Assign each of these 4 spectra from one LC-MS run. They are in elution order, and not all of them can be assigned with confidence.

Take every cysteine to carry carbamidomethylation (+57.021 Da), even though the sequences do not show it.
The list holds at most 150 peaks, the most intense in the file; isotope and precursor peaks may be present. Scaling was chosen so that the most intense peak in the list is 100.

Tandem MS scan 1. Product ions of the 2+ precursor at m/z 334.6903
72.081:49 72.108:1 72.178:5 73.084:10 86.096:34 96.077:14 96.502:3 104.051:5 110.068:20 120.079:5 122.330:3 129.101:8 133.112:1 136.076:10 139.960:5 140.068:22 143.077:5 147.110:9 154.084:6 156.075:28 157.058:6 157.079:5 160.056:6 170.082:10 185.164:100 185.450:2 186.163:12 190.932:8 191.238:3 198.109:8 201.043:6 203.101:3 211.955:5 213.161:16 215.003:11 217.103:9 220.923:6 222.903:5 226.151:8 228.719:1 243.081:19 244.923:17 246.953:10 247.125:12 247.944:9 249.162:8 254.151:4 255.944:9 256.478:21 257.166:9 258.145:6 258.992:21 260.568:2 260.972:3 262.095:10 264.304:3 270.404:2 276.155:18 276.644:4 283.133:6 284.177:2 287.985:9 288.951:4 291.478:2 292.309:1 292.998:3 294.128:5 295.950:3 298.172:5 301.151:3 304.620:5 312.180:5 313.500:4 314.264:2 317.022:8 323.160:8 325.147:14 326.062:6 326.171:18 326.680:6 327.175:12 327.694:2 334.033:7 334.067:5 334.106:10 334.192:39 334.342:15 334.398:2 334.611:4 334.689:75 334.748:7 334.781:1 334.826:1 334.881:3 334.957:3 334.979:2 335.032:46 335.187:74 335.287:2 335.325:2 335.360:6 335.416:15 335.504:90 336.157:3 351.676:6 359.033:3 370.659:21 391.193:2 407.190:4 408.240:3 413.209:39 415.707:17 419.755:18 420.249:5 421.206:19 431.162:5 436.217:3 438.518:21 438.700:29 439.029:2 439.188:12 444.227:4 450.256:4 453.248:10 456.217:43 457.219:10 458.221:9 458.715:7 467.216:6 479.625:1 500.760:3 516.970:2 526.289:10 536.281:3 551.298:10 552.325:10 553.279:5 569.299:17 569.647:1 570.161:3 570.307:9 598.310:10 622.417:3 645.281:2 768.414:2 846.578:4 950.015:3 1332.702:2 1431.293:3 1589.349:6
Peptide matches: none found

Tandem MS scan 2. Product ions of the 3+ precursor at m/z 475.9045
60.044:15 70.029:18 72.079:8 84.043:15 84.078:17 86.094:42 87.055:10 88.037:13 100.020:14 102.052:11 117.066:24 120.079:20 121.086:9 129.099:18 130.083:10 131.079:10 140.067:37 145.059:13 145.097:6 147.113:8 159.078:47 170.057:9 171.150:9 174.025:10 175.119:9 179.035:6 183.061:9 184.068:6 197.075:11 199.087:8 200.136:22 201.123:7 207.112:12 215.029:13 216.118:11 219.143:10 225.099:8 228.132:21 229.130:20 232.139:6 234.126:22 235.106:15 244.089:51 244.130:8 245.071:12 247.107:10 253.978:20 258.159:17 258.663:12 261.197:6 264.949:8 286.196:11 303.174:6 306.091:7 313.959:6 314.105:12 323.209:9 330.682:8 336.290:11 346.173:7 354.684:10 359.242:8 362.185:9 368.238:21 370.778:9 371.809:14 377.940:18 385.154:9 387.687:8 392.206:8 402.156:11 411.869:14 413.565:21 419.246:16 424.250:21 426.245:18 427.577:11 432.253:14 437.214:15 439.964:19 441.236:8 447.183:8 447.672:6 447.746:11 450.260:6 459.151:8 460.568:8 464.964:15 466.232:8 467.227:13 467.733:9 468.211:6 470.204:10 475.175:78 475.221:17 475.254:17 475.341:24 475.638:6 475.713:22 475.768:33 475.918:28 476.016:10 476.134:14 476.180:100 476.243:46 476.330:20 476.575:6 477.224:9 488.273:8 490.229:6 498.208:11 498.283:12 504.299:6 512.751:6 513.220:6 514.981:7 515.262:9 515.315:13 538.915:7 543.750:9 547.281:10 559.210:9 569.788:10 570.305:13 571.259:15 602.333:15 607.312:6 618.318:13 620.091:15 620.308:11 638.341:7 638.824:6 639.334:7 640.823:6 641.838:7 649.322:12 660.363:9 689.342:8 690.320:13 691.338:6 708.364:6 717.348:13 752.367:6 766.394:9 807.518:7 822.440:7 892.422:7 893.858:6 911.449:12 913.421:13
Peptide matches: unassigned

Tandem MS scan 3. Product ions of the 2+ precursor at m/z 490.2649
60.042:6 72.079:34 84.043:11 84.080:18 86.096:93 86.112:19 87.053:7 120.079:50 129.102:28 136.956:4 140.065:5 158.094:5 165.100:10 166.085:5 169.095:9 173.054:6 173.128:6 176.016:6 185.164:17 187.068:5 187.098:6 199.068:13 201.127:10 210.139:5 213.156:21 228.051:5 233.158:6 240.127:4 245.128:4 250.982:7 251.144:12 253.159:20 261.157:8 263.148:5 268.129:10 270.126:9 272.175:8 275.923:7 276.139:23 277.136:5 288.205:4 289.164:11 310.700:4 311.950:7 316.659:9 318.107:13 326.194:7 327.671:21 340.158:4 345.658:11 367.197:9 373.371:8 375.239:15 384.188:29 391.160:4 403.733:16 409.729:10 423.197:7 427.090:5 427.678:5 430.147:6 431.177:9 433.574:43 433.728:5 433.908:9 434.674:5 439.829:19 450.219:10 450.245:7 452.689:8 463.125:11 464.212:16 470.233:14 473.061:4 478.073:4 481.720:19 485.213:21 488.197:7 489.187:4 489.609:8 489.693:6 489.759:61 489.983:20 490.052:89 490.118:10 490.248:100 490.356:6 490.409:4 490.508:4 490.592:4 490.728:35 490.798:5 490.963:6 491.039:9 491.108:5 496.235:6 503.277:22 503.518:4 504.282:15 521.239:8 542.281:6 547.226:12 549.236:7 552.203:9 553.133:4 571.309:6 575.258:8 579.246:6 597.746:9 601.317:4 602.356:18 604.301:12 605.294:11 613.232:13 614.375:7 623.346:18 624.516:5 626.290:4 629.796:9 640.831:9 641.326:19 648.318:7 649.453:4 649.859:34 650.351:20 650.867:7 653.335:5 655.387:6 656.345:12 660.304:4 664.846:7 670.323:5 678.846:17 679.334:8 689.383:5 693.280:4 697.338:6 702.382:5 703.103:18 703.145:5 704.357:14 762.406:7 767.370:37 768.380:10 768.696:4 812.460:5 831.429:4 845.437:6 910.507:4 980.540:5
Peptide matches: none found

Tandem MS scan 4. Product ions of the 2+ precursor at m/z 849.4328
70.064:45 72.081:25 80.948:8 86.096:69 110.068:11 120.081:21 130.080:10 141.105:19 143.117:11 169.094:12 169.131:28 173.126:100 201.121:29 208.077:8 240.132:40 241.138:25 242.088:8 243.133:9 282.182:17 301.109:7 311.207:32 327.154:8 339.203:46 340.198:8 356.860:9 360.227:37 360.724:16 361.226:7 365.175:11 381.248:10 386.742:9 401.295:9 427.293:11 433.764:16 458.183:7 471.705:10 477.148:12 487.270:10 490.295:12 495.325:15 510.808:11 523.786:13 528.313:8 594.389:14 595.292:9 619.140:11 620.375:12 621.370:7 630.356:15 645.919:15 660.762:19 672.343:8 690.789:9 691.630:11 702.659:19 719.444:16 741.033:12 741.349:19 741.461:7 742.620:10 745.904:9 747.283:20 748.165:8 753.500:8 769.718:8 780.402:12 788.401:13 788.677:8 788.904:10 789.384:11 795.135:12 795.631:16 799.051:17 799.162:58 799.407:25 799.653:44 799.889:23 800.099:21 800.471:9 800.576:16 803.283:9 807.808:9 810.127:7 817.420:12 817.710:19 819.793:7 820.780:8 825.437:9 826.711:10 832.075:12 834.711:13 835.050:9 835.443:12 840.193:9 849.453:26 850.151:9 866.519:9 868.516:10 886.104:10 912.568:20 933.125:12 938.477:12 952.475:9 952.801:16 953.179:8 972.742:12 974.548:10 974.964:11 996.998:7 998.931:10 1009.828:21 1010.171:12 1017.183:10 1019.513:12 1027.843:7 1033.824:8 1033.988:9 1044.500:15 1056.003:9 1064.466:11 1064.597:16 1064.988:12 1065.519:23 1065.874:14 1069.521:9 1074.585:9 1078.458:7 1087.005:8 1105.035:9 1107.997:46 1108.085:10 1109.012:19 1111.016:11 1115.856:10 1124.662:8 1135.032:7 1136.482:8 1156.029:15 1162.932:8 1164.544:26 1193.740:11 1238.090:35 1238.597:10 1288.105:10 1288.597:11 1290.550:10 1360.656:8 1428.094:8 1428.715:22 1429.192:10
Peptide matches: no reliable match

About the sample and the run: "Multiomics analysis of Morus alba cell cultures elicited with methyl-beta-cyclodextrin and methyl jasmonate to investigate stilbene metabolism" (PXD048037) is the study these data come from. The sample was prepared from Morus alba. Proteins were digested with trypsin. Note that the data were acquired on 6550 iFunnel Q-TOF LC/MS with CID fragmentation.